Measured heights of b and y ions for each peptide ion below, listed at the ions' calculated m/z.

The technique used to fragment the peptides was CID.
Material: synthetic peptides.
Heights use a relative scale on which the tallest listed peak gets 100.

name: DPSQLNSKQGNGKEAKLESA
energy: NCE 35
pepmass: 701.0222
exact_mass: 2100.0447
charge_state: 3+
m/z       I         ion
-----------------------------
213.087   3         b(2)
274.158   7         y(5)(2+)
300.119   8         b(3)
306.130   3         y(3)
374.198   1         y(7)(2+)
419.214   5         y(4)
428.178   14        b(4)
435.719   2         b(8)(2+)
438.245   3         y(8)(2+)
466.756   6         y(9)(2+)
528.259   11        b(10)(2+)
541.262   28        b(5)
547.309   16        y(5)
552.288   13        y(11)(2+)
585.281   10        b(11)(2+)
616.318   15        y(12)(2+)
618.346   28        y(6)
655.305   34        b(6)
677.839   25        b(13)(2+)
680.365   21        y(13)(2+)
723.881   23        y(14)(2+)
742.337   17        b(7)
742.360   17        b(14)(2+)
747.388   24        y(7)
777.879   6         b(15)(2+)
780.902   51        y(15)(2+)
837.444   100       y(16)(2+)
841.926   22        b(16)(2+)
870.432   9         b(8)
875.483   6         y(8)
898.469   15        b(17)(2+)
901.474   52        y(17)(2+)
932.505   15        y(9)
944.990   58        y(18)(2+)
962.990   24        b(18)(2+)
993.516   1         y(19)(2+)
998.490   6         b(9)
1006.506  3         b(19)(2+)
1046.548  2         y(10)
1055.512  5         b(10)
1103.569  6         y(11)
1169.555  3         b(11)
1226.576  2         b(12)
1231.628  2         y(12)
1354.671  1         b(13)
1359.723  1         y(13)
1446.755  1         y(14)
1483.714  1         b(14)
1554.751  1         b(15)
1560.798  1         y(15)
1673.882  1         y(16)

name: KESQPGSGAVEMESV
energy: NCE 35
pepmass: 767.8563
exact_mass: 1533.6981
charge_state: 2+
m/z       I         ion
-----------------------------
258.145   3         b(2)
334.161   3         y(3)
345.177   4         b(3)
386.185   1         b(8)(2+)
465.201   8         y(4)
471.238   1         b(10)(2+)
473.235   41        b(4)
535.759   2         b(11)(2+)
570.288   3         b(5)
594.244   13        y(5)
601.280   7         b(12)(2+)
627.310   5         b(6)
665.801   49        b(13)(2+)
693.312   12        y(6)
709.317   61        b(14)(2+)
714.342   17        b(7)
771.363   1         b(8)
821.371   10        y(8)
842.400   14        b(9)
908.403   4         y(9)
941.469   40        b(10)
965.424   3         y(10)
1062.477  100       y(11)
1070.511  28        b(11)
1190.536  4         y(12)
1201.552  22        b(12)
1277.568  3         y(13)
1330.594  17        b(13)
1406.610  1         y(14)
1417.626  1         b(14)

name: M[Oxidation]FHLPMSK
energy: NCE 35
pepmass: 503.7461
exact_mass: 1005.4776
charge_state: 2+
m/z       I         ion
-----------------------------
147.113   3         y(1)
234.145   12        y(2)
273.131   1         b(4)(2+)
288.165   1         y(5)(2+)
295.111   14        b(2)
356.694   67        y(6)(2+)
387.177   3         b(6)(2+)
430.228   9         y(7)(2+)
430.693   9         b(7)(2+)
432.170   34        b(3)
462.238   100       y(4)
545.254   53        b(4)
575.322   40        y(5)
642.307   2         b(5)
712.381   59        y(6)
773.347   25        b(6)
859.449   8         y(7)
860.379   20        b(7)

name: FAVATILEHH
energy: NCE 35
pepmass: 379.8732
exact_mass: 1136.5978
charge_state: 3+
m/z       I         ion
-----------------------------
147.071   1         y(2)(2+)
156.077   3         y(1)
211.593   1         y(3)(2+)
219.113   17        b(2)
268.135   11        y(4)(2+)
293.136   2         y(2)
318.181   2         b(3)
324.677   2         y(5)(2+)
375.201   1         y(6)(2+)
389.218   1         b(4)
410.719   12        y(7)(2+)
422.178   8         y(3)
460.253   100       y(8)(2+)
490.266   5         b(5)
495.772   23        y(9)(2+)
535.262   17        y(4)
603.350   3         b(6)
648.346   2         y(5)
716.434   1         b(7)
749.394   2         y(6)
820.431   1         y(7)
845.477   1         b(8)

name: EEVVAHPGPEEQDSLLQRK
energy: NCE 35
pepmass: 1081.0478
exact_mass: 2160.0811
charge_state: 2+
m/z       I         ion
-----------------------------
303.214   1         y(2)
358.161   3         b(3)
431.272   2         y(3)
457.229   2         b(4)
458.730   1         b(9)(2+)
523.251   1         b(10)(2+)
528.266   6         b(5)
544.357   3         y(4)
558.804   1         y(9)(2+)
623.325   1         y(10)(2+)
657.441   3         y(5)
665.325   62        b(6)
671.852   1         y(11)(2+)
700.362   7         y(12)(2+)
709.315   2         b(13)(2+)
744.473   92        y(6)
748.889   42        y(13)(2+)
752.831   1         b(14)(2+)
762.378   2         b(7)
809.373   14        b(15)(2+)
819.400   8         b(8)
859.500   8         y(7)
865.915   1         b(16)(2+)
952.005   5         y(17)(2+)
987.558   12        y(8)
1045.495  6         b(10)
1116.601  4         y(9)
1174.537  5         b(11)
1245.643  1         y(10)
1302.596  1         b(12)
1342.696  6         y(11)
1399.718  21        y(12)
1417.623  23        b(13)
1496.770  100       y(13)
1504.655  1         b(14)
1617.739  3         b(15)
1633.829  4         y(14)
1704.866  2         y(15)
1730.823  1         b(16)
1858.882  1         b(17)

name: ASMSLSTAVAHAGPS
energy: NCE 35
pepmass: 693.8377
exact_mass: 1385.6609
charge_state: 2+
m/z       I         ion
-----------------------------
203.103   8         y(2)
260.124   5         y(3)
290.117   2         b(3)
331.161   10        y(4)
355.185   2         y(8)(2+)
377.149   9         b(4)
449.225   2         y(10)(2+)
468.220   45        y(5)
490.233   35        b(5)
539.257   71        y(6)
549.283   7         y(12)(2+)
564.279   4         b(12)(2+)
577.265   28        b(6)
592.790   13        b(13)(2+)
614.803   12        y(13)(2+)
638.326   87        y(7)
641.316   100       b(14)(2+)
658.319   12        y(14)(2+)
678.313   7         b(7)
709.363   36        y(8)
749.350   18        b(8)
810.410   45        y(9)
848.418   17        b(9)
897.442   97        y(10)
919.455   21        b(10)
1010.527  14        y(11)
1056.514  28        b(11)
1097.559  13        y(12)
1127.551  20        b(12)
1184.573  56        b(13)
1228.599  1         y(13)

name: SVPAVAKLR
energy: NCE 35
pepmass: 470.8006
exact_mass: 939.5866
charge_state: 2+
m/z       I         ion
-----------------------------
175.119   1         y(1)
187.108   2         b(2)
244.171   1         y(4)(2+)
284.160   1         b(3)
288.203   1         y(2)
293.705   1         y(5)(2+)
327.203   1         b(7)(2+)
329.224   1         y(6)(2+)
355.198   1         b(4)
377.750   100       y(7)(2+)
383.745   1         b(8)(2+)
416.298   1         y(3)
427.285   1         y(8)(2+)
454.266   1         b(5)
487.335   2         y(4)
525.303   1         b(6)
586.404   2         y(5)
653.398   1         b(7)
657.441   1         y(6)
754.493   8         y(7)
766.482   1         b(8)

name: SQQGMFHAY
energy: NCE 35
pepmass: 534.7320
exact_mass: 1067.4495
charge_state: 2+
m/z       I         ion
-----------------------------
182.081   7         y(1)
216.098   49        b(2)
253.118   5         y(2)
269.126   1         y(4)(2+)
334.647   1         y(5)(2+)
344.156   16        b(3)
363.157   1         y(6)(2+)
390.177   18        y(3)
401.178   6         b(4)
408.677   2         b(7)(2+)
427.187   10        y(7)(2+)
444.195   19        b(8)(2+)
491.216   6         y(8)(2+)
537.246   1         y(4)
668.286   11        y(5)
679.287   6         b(6)
725.308   87        y(6)
816.346   8         b(7)
853.366   100       y(7)
887.383   7         b(8)
981.425   1         y(8)

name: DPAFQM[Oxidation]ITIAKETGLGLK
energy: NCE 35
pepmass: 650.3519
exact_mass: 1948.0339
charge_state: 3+
m/z       I         ion
-----------------------------
213.087   5         b(2)
215.655   1         y(4)(2+)
244.166   1         y(5)(2+)
260.197   1         y(2)
284.124   19        b(3)
317.218   1         y(3)
359.211   1         y(7)(2+)
423.258   2         y(8)(2+)
430.302   1         y(4)
431.193   10        b(4)
458.777   6         y(9)(2+)
487.324   1         y(5)
515.319   7         y(10)(2+)
559.251   3         b(5)
565.843   5         y(11)(2+)
588.372   3         y(6)
616.821   1         b(11)(2+)
622.385   6         y(12)(2+)
681.342   1         b(12)(2+)
695.902   10        y(13)(2+)
706.286   1         b(6)
717.414   7         y(7)
731.866   1         b(13)(2+)
759.932   71        y(14)(2+)
760.377   71        b(14)(2+)
816.919   1         b(15)(2+)
819.371   2         b(7)
833.466   100       y(15)(2+)
845.429   4         b(16)(2+)
845.509   4         y(8)
868.984   53        y(16)(2+)
901.971   1         b(17)(2+)
916.546   3         y(9)
917.511   2         y(17)(2+)
920.418   2         b(8)
1029.630  1         y(10)
1033.502  1         b(9)
1104.539  1         b(10)
1130.678  1         y(11)
1232.634  1         b(11)
1243.762  1         y(12)
1361.677  1         b(12)
1390.797  1         y(13)
1519.746  1         b(14)
1689.852  1         b(16)

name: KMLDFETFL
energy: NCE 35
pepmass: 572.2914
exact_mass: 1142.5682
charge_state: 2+
m/z       I         ion
-----------------------------
260.143   2         b(2)
279.170   41        y(2)
373.227   16        b(3)
380.218   18        y(3)
382.686   1         b(6)(2+)
433.210   4         b(7)(2+)
488.254   21        b(4)
506.744   56        b(8)(2+)
509.261   31        y(4)
635.322   43        b(5)
656.329   13        y(5)
764.365   39        b(6)
771.356   10        y(6)
865.412   69        b(7)
884.440   10        y(7)
1012.481  100       b(8)
1015.480  1         y(8)

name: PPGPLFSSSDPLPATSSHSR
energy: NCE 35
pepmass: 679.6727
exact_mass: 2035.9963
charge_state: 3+
m/z       I         ion
-----------------------------
200.109   1         y(3)(2+)
252.134   1         b(3)
262.151   2         y(2)
287.141   1         y(5)(2+)
337.664   2         y(6)(2+)
349.187   1         b(4)
373.183   2         y(7)(2+)
399.210   2         y(3)
421.709   81        y(8)(2+)
462.271   4         b(5)
478.251   1         y(9)(2+)
486.242   7         y(4)
526.778   23        y(10)(2+)
573.274   11        y(5)
584.291   2         y(11)(2+)
609.340   7         b(6)
627.807   2         y(12)(2+)
671.323   5         y(13)(2+)
674.322   12        y(6)
696.372   4         b(7)
714.839   1         y(14)(2+)
745.359   10        y(7)
783.404   4         b(8)
788.374   2         y(15)(2+)
842.411   100       y(8)
870.436   3         b(9)
888.434   5         b(18)(2+)
893.442   2         y(17)(2+)
921.953   2         y(18)(2+)
931.950   2         b(19)(2+)
955.496   2         y(9)
970.479   2         y(19)(2+)
985.463   54        b(10)
1052.548  4         y(10)
1082.515  3         b(11)
1167.575  1         y(11)
1195.599  48        b(12)
1254.607  1         y(12)
1363.689  1         b(14)
1464.737  1         b(15)
1551.769  1         b(16)
1638.801  1         b(17)

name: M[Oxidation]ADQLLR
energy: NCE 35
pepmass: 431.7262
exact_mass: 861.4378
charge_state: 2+
m/z       I         ion
-----------------------------
175.119   51        y(1)
219.080   30        b(2)
265.176   5         y(4)(2+)
288.203   65        y(2)
322.690   10        y(5)(2+)
334.107   39        b(3)
358.208   2         y(6)(2+)
401.287   49        y(3)
462.165   10        b(4)
529.346   41        y(4)
575.249   14        b(5)
644.373   100       y(5)
688.333   20        b(6)
715.410   18        y(6)